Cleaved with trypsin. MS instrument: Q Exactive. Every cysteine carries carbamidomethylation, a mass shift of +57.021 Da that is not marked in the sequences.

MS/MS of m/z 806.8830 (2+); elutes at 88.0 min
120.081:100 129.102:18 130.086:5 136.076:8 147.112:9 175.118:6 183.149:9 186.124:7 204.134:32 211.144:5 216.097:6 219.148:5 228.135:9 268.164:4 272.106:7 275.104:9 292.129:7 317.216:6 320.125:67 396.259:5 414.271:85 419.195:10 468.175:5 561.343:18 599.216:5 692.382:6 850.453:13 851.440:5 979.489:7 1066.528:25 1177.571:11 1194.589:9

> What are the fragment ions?
Imm-F = 120.081; y1-H2O = 129.102; y1-NH3 = 130.086; y1 = 147.112; internal PI-CO = 183.149; y2-H2O = 186.124; y2 = 204.134; internal PI = 211.144; internal QS = 216.097; internal VQ = 228.135; internal PIG = 268.164; a3 = 292.129; y3 = 317.216; b3 = 320.125; y4-H2O = 396.259; y4 = 414.271; b4 = 419.195; y5 = 561.343; y6 = 692.382; y8 = 850.453; y9 = 979.489; y10 = 1066.528; y11-NH3 = 1177.571; y11 = 1194.589

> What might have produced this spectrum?
DGFVQSEGTMFPIGK (secure)

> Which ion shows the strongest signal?
Peak m/z 120.081 -> Imm-F: the immonium ion of phenylalanine.

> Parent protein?
Complement component C7 (C7, A0ABK0M8W6), residues 559 to 573; the same sequence is also encoded elsewhere (other genes: 1).

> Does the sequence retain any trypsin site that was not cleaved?
It has none.

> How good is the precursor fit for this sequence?
The m/z should be 806.8874 in theory, so the error is -5.5 ppm.